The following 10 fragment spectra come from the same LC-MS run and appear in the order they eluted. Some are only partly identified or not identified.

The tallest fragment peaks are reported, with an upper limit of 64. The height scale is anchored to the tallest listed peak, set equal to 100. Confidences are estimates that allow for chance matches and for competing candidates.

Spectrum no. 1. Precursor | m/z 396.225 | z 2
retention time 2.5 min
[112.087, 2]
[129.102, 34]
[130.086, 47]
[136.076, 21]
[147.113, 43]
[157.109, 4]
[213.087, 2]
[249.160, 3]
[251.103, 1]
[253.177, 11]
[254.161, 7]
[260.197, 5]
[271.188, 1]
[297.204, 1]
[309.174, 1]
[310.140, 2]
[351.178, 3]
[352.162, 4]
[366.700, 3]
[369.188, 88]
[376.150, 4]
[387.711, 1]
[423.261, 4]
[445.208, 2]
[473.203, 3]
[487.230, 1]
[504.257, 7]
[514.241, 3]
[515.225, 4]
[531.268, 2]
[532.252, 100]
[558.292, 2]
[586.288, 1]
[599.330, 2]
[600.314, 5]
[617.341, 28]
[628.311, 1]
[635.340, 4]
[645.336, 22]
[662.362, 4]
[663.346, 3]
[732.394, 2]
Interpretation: none found

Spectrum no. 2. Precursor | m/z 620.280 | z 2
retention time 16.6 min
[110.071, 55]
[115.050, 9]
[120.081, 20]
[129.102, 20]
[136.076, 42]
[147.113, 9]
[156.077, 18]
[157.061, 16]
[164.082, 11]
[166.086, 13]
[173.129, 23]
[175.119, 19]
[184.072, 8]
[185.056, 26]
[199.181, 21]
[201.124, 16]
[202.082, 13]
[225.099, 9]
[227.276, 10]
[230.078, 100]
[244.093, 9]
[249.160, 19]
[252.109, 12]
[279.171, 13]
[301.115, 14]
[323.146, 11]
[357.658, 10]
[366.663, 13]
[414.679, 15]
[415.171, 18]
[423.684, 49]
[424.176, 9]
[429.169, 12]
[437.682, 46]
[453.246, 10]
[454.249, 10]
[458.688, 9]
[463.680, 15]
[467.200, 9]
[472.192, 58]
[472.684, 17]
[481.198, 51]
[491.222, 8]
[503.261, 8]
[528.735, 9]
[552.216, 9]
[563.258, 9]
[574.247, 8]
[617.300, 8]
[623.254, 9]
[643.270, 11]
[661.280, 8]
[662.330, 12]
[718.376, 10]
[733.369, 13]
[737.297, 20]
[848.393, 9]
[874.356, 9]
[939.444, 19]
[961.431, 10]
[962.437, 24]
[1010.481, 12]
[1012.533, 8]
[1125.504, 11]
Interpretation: none found

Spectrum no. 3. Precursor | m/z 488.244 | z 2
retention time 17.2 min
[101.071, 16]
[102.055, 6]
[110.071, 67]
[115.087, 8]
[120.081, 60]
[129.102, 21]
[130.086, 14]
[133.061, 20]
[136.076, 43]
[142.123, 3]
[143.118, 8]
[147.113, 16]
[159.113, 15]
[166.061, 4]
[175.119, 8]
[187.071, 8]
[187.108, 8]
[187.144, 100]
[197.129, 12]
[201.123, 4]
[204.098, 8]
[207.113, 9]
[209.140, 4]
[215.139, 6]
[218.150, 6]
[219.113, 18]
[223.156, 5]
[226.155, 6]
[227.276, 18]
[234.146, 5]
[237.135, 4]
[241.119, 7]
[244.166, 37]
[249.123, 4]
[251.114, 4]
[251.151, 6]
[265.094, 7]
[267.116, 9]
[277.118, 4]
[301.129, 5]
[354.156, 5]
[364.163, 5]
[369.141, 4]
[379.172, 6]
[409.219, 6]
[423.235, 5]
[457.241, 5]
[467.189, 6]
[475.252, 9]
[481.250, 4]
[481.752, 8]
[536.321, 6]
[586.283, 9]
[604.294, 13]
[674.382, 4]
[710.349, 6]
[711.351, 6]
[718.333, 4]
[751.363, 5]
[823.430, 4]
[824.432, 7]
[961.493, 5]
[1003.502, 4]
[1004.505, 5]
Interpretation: no reliable match

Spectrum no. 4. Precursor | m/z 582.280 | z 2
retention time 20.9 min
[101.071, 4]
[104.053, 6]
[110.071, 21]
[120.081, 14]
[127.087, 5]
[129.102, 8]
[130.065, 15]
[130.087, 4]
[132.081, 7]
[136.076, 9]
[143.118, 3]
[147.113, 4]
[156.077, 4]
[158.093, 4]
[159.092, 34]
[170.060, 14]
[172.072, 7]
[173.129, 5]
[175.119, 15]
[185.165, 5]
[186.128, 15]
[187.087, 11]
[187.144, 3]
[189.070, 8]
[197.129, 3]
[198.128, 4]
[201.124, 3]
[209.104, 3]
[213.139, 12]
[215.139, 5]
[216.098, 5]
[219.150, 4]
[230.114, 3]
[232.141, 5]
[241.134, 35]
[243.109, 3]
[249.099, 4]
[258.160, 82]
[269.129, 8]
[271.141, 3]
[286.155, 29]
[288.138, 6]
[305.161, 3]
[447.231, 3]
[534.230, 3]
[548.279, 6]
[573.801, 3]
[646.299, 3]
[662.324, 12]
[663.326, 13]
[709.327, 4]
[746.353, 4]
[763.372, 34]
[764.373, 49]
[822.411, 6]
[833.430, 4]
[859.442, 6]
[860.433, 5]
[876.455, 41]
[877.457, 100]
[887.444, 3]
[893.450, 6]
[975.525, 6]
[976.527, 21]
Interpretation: no peptide assigned

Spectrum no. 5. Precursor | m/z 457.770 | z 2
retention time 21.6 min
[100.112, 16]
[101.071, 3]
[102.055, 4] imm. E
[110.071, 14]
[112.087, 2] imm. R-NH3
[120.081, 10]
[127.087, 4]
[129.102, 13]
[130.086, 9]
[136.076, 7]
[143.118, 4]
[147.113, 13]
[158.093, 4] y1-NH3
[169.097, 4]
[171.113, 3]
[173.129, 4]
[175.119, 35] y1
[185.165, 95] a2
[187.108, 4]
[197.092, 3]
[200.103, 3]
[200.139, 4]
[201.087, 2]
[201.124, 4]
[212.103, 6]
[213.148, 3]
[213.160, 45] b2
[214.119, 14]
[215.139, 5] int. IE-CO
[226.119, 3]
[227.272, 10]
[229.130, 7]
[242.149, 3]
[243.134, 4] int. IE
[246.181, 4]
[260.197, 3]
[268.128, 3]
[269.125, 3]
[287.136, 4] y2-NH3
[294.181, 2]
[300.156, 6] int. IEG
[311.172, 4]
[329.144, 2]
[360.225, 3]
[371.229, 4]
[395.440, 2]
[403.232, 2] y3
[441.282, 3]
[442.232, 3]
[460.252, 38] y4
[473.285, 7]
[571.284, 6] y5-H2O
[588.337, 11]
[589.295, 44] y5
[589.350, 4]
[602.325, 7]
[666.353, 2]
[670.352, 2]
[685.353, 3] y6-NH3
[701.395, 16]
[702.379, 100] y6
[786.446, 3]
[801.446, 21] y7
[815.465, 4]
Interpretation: IVIEGVER
How sure: fairly high
Chemical formula: C40H71N11O13

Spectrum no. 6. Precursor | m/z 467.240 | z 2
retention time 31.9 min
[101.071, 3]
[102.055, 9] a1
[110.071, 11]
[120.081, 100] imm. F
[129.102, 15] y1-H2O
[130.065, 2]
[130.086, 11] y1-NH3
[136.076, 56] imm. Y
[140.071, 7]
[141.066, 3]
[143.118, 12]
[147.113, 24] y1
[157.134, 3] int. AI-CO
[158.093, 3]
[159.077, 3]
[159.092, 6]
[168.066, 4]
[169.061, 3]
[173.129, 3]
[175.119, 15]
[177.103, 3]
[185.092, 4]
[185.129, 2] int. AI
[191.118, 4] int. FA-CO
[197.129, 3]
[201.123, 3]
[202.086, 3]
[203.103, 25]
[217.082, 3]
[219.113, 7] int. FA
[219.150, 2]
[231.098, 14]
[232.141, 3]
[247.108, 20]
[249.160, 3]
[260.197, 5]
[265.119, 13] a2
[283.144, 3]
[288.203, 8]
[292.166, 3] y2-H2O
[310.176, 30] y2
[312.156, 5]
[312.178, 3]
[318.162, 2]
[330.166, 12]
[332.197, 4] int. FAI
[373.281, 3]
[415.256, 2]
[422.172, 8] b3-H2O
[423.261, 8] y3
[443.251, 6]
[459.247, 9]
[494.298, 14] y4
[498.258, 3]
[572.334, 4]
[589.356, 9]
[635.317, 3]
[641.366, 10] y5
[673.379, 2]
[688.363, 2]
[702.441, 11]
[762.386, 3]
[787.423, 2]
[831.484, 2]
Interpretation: EYFAIYK
How sure: fairly high
Chemical formula: C47H64N8O12
Probably mixed in: EGFYNNTIFHR/3 at m/z 466.56, with y1 175.12, y2 312.18, y3 459.25, y4 572.33, y5 673.38, y6 787.42

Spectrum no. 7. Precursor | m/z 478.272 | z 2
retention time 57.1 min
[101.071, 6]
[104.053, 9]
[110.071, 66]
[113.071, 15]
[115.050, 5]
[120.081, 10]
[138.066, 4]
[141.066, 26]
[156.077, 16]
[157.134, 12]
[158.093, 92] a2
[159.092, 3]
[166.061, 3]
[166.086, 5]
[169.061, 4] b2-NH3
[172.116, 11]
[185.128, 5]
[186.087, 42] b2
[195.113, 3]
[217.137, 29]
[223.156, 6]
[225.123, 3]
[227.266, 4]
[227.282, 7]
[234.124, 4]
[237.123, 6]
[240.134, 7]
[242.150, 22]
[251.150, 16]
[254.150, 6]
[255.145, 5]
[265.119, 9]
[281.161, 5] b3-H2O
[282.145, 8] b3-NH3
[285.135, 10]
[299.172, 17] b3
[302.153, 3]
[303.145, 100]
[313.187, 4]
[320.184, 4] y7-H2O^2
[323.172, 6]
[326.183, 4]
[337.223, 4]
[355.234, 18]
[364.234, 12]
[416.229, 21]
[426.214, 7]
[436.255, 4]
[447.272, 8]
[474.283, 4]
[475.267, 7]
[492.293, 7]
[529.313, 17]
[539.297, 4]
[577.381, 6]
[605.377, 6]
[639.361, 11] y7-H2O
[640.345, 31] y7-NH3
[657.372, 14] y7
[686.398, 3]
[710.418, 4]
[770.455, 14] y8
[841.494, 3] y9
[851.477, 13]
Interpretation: NAIPIGSAGR
How sure: low

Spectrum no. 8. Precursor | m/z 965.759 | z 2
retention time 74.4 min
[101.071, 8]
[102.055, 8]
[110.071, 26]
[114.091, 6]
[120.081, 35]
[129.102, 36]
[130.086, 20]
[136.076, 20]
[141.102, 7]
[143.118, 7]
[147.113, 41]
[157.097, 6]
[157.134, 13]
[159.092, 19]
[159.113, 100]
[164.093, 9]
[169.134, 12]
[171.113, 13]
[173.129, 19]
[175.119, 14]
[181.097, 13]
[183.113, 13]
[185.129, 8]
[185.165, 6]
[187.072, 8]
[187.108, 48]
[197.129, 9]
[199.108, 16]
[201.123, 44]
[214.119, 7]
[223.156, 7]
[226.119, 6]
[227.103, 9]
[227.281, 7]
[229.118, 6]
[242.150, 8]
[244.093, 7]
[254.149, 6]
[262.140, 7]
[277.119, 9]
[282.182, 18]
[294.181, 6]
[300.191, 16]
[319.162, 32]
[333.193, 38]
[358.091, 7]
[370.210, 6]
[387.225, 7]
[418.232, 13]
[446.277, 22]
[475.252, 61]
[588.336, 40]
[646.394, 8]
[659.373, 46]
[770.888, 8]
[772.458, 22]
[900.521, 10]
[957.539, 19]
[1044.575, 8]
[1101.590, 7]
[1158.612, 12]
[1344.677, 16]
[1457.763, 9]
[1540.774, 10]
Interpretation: none found

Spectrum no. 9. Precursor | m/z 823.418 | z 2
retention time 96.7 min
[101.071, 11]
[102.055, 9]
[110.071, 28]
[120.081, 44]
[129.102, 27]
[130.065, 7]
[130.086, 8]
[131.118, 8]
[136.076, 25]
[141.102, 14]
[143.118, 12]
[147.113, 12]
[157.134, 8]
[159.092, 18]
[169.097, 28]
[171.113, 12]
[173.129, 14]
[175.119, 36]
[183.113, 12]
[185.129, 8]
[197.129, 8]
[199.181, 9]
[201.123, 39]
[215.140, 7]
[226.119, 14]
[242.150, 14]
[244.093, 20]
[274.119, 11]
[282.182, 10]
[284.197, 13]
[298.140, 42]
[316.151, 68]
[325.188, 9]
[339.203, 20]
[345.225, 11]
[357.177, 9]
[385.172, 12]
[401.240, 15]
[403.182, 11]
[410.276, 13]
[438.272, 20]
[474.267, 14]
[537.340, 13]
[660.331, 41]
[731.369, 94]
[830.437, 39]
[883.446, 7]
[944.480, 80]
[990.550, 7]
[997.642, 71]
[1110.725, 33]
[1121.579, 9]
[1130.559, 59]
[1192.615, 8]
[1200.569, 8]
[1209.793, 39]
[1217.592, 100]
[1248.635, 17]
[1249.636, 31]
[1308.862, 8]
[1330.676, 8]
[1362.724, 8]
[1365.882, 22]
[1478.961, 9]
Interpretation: unknown

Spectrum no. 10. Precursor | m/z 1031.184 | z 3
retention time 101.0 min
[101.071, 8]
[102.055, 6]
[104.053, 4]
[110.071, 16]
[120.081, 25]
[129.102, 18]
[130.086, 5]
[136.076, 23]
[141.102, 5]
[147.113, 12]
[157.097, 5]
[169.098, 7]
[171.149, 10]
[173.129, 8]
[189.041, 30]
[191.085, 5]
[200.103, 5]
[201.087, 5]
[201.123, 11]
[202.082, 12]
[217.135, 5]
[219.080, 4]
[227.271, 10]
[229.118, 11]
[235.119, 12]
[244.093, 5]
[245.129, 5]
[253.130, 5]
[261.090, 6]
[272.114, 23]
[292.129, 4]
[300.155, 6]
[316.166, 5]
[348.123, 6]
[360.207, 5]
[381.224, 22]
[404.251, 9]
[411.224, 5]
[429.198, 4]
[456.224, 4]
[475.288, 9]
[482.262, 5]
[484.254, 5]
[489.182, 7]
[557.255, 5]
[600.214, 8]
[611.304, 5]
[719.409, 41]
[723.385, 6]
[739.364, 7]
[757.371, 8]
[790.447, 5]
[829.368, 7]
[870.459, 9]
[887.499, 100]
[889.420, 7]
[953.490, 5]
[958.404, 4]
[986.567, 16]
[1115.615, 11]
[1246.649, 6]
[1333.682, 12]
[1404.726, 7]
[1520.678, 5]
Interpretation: not identified

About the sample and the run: Digestion enzyme: trypsin. Fragmentation was done with HCD.